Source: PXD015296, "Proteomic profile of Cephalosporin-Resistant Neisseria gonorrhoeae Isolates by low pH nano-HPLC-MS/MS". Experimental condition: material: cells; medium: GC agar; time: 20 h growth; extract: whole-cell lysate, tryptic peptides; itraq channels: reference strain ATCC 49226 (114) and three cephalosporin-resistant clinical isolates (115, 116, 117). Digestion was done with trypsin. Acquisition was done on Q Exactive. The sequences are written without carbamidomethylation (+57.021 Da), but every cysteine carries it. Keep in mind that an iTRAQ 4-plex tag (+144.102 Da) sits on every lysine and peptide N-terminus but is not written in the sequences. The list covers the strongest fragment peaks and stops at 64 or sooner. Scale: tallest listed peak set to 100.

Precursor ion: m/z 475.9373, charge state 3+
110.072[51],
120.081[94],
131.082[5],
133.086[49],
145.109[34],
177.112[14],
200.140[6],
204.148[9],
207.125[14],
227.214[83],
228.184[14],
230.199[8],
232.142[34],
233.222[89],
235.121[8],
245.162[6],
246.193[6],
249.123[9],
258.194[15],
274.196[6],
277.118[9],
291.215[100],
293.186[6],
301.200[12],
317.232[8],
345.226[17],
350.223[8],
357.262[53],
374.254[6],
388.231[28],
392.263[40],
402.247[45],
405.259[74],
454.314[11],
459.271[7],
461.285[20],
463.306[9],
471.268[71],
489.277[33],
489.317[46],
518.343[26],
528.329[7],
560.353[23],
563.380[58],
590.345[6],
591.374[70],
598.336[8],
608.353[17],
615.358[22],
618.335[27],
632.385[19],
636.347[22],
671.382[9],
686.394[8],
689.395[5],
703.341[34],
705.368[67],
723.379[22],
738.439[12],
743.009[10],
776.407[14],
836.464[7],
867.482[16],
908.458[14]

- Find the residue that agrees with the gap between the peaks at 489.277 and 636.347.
  Delta = 147.070; match: phenylalanine (F) (residue mass 147.068).

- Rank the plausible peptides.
  1. SIGSFSANLNK - very strong, 99%

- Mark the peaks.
  immonium F at 120.081, intact tag at 145.109, a1 at 204.148, b1 at 232.142, y1 at 291.215, a2 at 317.232, b2 at 345.226, a3 at 374.254, y2-NH3 at 388.231, b3 at 402.247, y2 at 405.259, a4 at 461.285, b4-H2O at 471.268, b4 at 489.277, y3 at 518.343, a5 at 608.353, y4-NH3 at 615.358, b5-H2O at 618.335, y4 at 632.385, b5 at 636.347, y5-NH3 at 686.394, b6-H2O at 705.368, b6 at 723.379, b7-H2O at 776.407, b8 at 908.458
Looks chimeric with: LVPHFEAPTK, charge 3, m/z 476.28; its peaks: b2 at 357.262, y2 at 392.263, b3 at 454.314, y3 at 489.317, y4 at 560.353, b4 at 591.374, y5 at 689.395, b5 at 738.439, y6 at 836.464, b6 at 867.482